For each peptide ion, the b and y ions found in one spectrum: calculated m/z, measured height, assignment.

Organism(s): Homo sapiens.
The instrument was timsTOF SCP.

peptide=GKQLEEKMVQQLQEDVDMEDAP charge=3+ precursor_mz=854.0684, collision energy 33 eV
(302.135, 39.8) "y(3)",
(314.182, 29.3) "b(3)",
(427.266, 75.6) "b(4)",
(472.747, 78.9) "b(8)^2+",
(522.281, 56.1) "b(9)^2+",
(556.309, 39.8) "b(5)",
(562.218, 23.6) "y(5)",
(586.311, 29.3) "b(10)^2+",
(650.340, 44.7) "b(11)^2+",
(685.352, 71.5) "b(6)",
(706.882, 81.3) "b(12)^2+",
(770.911, 100.0) "b(13)^2+",
(813.446, 39.0) "b(7)",
(835.433, 46.3) "b(14)^2+",
(891.340, 31.7) "y(8)",
(892.946, 35.8) "b(15)^2+",
(942.480, 34.2) "b(16)^2+",
(999.994, 74.8) "b(17)^2+",
(1020.383, 32.5) "y(9)",
(1043.555, 7.3) "b(9)",
(1065.514, 47.1) "b(18)^2+",
(1171.614, 40.6) "b(10)",
(1187.549, 44.7) "b(20)^2+",
(1223.067, 42.3) "b(21)^2+"

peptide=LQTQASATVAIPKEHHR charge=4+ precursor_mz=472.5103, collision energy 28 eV
(242.150, 4.6) "b(2)",
(289.643, 45.9) "y(4)^2+",
(312.178, 30.6) "y(2)",
(343.198, 26.5) "b(3)",
(353.691, 36.7) "y(5)^2+",
(402.217, 100.0) "y(6)^2+",
(449.237, 44.4) "y(3)",
(458.759, 42.4) "y(7)^2+",
(471.256, 32.6) "b(4)",
(494.278, 34.2) "y(8)^2+",
(542.293, 20.9) "b(5)",
(543.812, 43.9) "y(9)^2+",
(578.279, 35.2) "y(4)",
(594.336, 37.3) "y(10)^2+",
(629.325, 10.2) "b(6)",
(706.374, 32.6) "y(5)",
(801.410, 29.1) "b(8)",
(803.427, 42.8) "y(6)",
(916.511, 17.3) "y(7)",
(987.548, 19.4) "y(8)"

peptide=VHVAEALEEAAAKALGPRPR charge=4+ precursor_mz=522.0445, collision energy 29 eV
(336.203, 57.9) "b(3)",
(383.738, 79.0) "y(7)^2+",
(407.240, 55.8) "b(4)",
(483.304, 100.0) "y(9)^2+",
(518.822, 95.8) "y(10)^2+",
(536.283, 50.5) "b(5)",
(607.320, 46.3) "b(6)",
(683.383, 71.6) "y(13)^2+",
(766.468, 61.0) "y(7)",
(775.444, 72.6) "y(15)^2+",
(965.600, 28.4) "y(9)"

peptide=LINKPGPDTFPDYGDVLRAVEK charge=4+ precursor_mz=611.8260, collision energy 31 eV
(276.155, 17.1) "y(2)",
(341.218, 40.2) "b(3)",
(375.224, 35.0) "y(3)",
(407.761, 80.3) "y(7)^2+",
(446.261, 31.6) "y(4)",
(468.761, 57.3) "b(9)^2+",
(469.313, 48.7) "b(4)",
(575.317, 95.7) "y(10)^2+",
(602.362, 29.9) "y(5)",
(681.357, 100.0) "y(12)^2+",
(715.446, 35.9) "y(6)",
(754.891, 50.4) "y(13)^2+",
(758.378, 37.6) "b(14)^2+",
(814.515, 57.3) "y(7)",
(835.467, 22.2) "b(8)",
(936.515, 41.0) "b(9)",
(939.965, 51.3) "y(17)^2+",
(986.563, 25.6) "y(9)",
(988.492, 27.3) "y(18)^2+",
(1083.583, 22.2) "b(10)",
(1149.592, 18.8) "b(21)^2+",
(1264.653, 43.6) "y(11)"

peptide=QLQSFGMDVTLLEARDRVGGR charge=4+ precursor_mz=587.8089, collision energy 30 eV
(242.150, 61.1) "b(2)",
(289.162, 36.1) "y(3)",
(370.208, 8.3) "b(3)",
(388.230, 51.9) "y(4)",
(443.752, 85.2) "y(8)^2+",
(508.273, 70.4) "y(9)^2+",
(564.815, 75.0) "y(10)^2+",
(604.309, 45.4) "b(5)",
(621.357, 25.9) "y(11)^2+",
(659.358, 25.0) "y(6)",
(661.330, 98.1) "b(6)",
(671.881, 87.1) "y(12)^2+",
(721.415, 21.3) "y(13)^2+",
(778.929, 65.7) "y(14)^2+",
(844.449, 9.3) "y(15)^2+",
(872.960, 100.0) "y(16)^2+"

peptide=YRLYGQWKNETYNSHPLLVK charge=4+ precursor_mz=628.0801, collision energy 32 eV
(320.172, 67.9) "b(2)",
(359.265, 47.0) "y(3)",
(433.256, 45.5) "b(3)",
(472.349, 34.3) "y(4)",
(548.290, 41.0) "b(8)^2+",
(569.402, 35.8) "y(5)",
(596.319, 43.3) "b(4)",
(605.312, 64.9) "b(9)^2+",
(650.848, 62.0) "y(11)^2+",
(653.341, 26.1) "b(5)",
(706.461, 52.2) "y(6)",
(707.870, 26.9) "y(12)^2+",
(720.357, 100.0) "b(11)^2+",
(781.399, 43.3) "b(6)",
(793.493, 34.3) "y(7)",
(801.889, 40.3) "b(12)^2+",
(907.536, 37.3) "y(8)",
(967.478, 36.6) "b(7)"

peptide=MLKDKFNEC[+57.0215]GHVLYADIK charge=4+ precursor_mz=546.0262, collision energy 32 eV
(260.197, 100.0) "y(2)",
(373.227, 6.8) "b(3)",
(375.224, 49.6) "y(3)",
(382.212, 49.6) "b(6)^2+",
(411.242, 16.5) "y(7)^2+",
(446.261, 18.8) "y(4)",
(479.771, 68.4) "y(8)^2+",
(588.298, 36.8) "y(10)^2+",
(609.324, 57.9) "y(5)",
(612.281, 44.4) "b(10)^2+",
(616.349, 13.5) "b(5)",
(680.810, 57.9) "b(11)^2+",
(709.840, 48.1) "y(12)^2+",
(722.408, 18.8) "y(6)",
(730.345, 27.1) "b(12)^2+",
(763.417, 13.5) "b(6)",
(783.375, 34.6) "y(13)^2+",
(786.887, 43.6) "b(13)^2+",
(821.477, 41.4) "y(7)",
(847.422, 48.1) "y(14)^2+",
(904.935, 30.1) "y(15)^2+",
(958.536, 20.3) "y(8)"

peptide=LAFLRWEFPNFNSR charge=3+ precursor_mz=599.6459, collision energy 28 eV
(367.683, 100.0) "y(6)^2+",
(376.194, 31.8) "y(3)",
(458.756, 62.8) "b(7)^2+",
(523.262, 46.6) "y(4)",
(637.305, 16.2) "y(5)",
(676.828, 68.3) "y(10)^2+",
(733.370, 42.6) "y(11)^2+",
(734.358, 33.8) "y(6)",
(787.461, 29.7) "b(6)",
(806.905, 29.7) "y(12)^2+",
(842.423, 41.9) "y(13)^2+",
(881.426, 22.3) "y(7)",
(916.504, 14.9) "b(7)",
(1063.572, 27.7) "b(8)"

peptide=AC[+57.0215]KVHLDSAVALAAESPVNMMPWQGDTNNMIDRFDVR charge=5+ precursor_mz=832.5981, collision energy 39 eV
(274.187, 100.0) "y(2)",
(346.696, 42.1) "y(5)^2+",
(360.170, 56.7) "b(3)",
(389.214, 5.5) "y(3)",
(456.224, 40.8) "b(8)^2+",
(459.238, 31.1) "b(4)",
(491.742, 51.2) "b(9)^2+",
(526.271, 64.0) "y(8)^2+",
(536.283, 12.8) "y(4)",
(541.277, 6.1) "b(10)^2+",
(576.795, 41.5) "b(11)^2+",
(633.337, 16.5) "b(12)^2+",
(640.314, 34.8) "y(10)^2+",
(668.856, 57.9) "b(13)^2+",
(690.838, 32.3) "y(11)^2+",
(692.384, 32.3) "y(5)",
(704.374, 60.4) "b(14)^2+",
(709.381, 21.3) "b(6)",
(748.352, 53.7) "y(12)^2+",
(768.896, 53.7) "b(15)^2+",
(776.862, 69.5) "y(13)^2+",
(812.412, 20.1) "b(16)^2+",
(824.408, 18.9) "b(7)",
(840.892, 45.7) "y(14)^2+",
(911.440, 29.9) "b(8)",
(933.931, 21.9) "y(15)^2+",
(967.494, 13.4) "b(19)^2+",
(982.458, 59.1) "y(16)^2+",
(982.477, 29.9) "b(9)",
(1033.014, 21.3) "b(20)^2+",
(1047.978, 31.1) "y(17)^2+",
(1081.546, 15.2) "b(10)",
(1113.498, 12.2) "y(18)^2+",
(1152.583, 17.1) "b(11)",
(1265.667, 5.5) "b(12)"

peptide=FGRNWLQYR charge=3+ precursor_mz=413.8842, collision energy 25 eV
(338.182, 70.8) "y(2)",
(361.198, 65.2) "b(3)",
(466.241, 67.4) "y(3)",
(475.241, 59.6) "b(4)",
(533.267, 66.3) "b(8)^2+",
(546.789, 100.0) "y(8)^2+",
(579.325, 40.5) "y(4)",
(661.320, 47.2) "b(5)"

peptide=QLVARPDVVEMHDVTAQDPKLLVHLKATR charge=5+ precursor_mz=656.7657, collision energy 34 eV
(242.150, 25.3) "b(2)",
(276.167, 10.8) "y(2)",
(294.695, 44.6) "y(5)^2+",
(347.204, 26.3) "y(3)",
(363.224, 50.7) "y(6)^2+",
(412.759, 26.8) "y(7)^2+",
(440.256, 23.5) "b(8)^2+",
(469.301, 66.2) "y(8)^2+",
(475.299, 46.5) "y(4)",
(489.790, 37.5) "b(9)^2+",
(525.843, 26.8) "y(9)^2+",
(568.357, 19.7) "b(5)",
(588.383, 100.0) "y(5)",
(589.890, 46.5) "y(10)^2+",
(638.417, 33.8) "y(11)^2+",
(688.361, 16.0) "b(12)^2+",
(695.930, 19.7) "y(12)^2+",
(725.442, 29.6) "y(6)",
(745.875, 28.2) "b(13)^2+",
(780.436, 19.3) "b(7)",
(795.409, 46.0) "b(14)^2+",
(795.478, 46.0) "y(14)^2+",
(824.510, 26.8) "y(7)",
(845.933, 26.3) "b(15)^2+",
(846.002, 39.9) "y(15)^2+",
(879.505, 9.9) "b(8)",
(881.451, 14.6) "b(16)^2+",
(937.594, 22.5) "y(8)",
(945.481, 34.3) "b(17)^2+",
(953.049, 16.4) "y(17)^2+",
(978.573, 14.1) "b(9)",
(1002.994, 43.2) "b(18)^2+",
(1021.579, 16.0) "y(18)^2+",
(1050.678, 10.3) "y(9)",
(1107.616, 4.2) "b(10)",
(1178.773, 4.7) "y(10)",
(1589.810, 29.1) "b(14)"

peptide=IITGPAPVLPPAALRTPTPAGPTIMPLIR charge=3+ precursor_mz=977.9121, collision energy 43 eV
(227.175, 32.3) "b(2)",
(328.223, 82.3) "b(3)",
(385.245, 17.7) "b(4)",
(482.297, 46.8) "b(5)",
(553.334, 100.0) "b(6)",
(749.456, 88.7) "b(8)",
(862.540, 62.9) "b(9)",
(1035.598, 72.6) "y(20)^2+",
(1092.140, 74.2) "y(21)^2+",
(1095.636, 93.6) "b(23)^2+",
(1353.280, 33.9) "y(27)^2+"